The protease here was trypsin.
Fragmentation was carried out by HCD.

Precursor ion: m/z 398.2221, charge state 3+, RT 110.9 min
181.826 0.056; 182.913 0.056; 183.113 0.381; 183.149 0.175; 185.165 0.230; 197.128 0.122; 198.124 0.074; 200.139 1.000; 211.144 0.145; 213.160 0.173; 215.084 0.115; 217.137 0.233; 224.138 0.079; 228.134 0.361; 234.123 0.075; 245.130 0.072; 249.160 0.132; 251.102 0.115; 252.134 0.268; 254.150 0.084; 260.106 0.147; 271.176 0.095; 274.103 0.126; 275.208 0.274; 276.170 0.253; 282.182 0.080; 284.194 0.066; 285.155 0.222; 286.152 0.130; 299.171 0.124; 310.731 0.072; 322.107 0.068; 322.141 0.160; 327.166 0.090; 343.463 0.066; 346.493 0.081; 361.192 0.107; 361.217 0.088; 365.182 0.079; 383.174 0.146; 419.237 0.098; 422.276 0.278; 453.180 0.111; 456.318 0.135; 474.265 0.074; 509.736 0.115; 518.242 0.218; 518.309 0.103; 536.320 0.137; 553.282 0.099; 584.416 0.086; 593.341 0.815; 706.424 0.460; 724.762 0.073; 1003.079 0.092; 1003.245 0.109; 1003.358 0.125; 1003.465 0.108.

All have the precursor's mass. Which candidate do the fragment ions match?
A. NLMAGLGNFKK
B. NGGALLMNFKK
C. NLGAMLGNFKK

NLGAMLGNFKK, choice C. Count of matched b and y ions: 6 for A, 3 for B and 8 for C.

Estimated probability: 99%
Annotation: 200.14 = a2 | 228.13 = b2 | 260.11 = int GAM | 275.21 = y2 | 285.16 = b3 | 419.24 = y7++ | 422.28 = y3 | 518.31 = y4-H2O | 536.32 = y4 | 593.34 = y5 | 706.42 = y6